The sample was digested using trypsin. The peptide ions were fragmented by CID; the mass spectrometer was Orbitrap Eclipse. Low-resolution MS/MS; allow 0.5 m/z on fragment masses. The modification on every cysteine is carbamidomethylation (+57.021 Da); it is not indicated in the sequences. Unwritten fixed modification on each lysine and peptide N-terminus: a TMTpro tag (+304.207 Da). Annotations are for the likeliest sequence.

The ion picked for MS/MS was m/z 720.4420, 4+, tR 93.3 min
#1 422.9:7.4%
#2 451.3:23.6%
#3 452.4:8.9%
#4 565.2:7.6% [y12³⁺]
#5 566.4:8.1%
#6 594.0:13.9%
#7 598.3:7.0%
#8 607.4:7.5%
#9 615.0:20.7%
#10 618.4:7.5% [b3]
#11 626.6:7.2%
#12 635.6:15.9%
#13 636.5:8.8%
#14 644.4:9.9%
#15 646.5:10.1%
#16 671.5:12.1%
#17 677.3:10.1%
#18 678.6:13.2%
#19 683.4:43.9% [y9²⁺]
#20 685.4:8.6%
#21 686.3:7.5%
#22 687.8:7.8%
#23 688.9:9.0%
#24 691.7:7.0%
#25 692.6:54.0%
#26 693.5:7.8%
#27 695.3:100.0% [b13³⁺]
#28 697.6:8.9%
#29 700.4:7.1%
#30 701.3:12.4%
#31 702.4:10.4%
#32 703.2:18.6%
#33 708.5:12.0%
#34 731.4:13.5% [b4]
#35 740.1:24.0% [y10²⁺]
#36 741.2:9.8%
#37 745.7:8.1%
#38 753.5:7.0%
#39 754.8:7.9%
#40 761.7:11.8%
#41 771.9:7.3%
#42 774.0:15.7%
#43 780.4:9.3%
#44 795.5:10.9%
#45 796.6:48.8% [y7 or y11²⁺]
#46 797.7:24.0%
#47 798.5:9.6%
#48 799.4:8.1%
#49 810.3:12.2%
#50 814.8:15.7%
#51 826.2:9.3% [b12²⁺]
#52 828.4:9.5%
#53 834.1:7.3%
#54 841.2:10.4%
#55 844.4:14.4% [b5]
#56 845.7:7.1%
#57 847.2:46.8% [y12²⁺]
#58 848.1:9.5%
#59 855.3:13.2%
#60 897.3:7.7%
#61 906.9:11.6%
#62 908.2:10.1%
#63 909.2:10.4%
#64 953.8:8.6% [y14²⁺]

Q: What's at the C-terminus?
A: R = arginine.

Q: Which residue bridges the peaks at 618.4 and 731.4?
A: Between the peaks lies a gap of 113.0, matching leucine or isoleucine (L/I), for which the residue mass is 113.1.

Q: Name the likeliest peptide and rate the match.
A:
1) IAELLENVTLIHKPVSLQPR [99%]

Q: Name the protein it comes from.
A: Ubiquitin carboxyl-terminal hydrolase 10 (USP10, Q14694), residues 396 to 415.

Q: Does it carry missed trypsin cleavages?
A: There are none.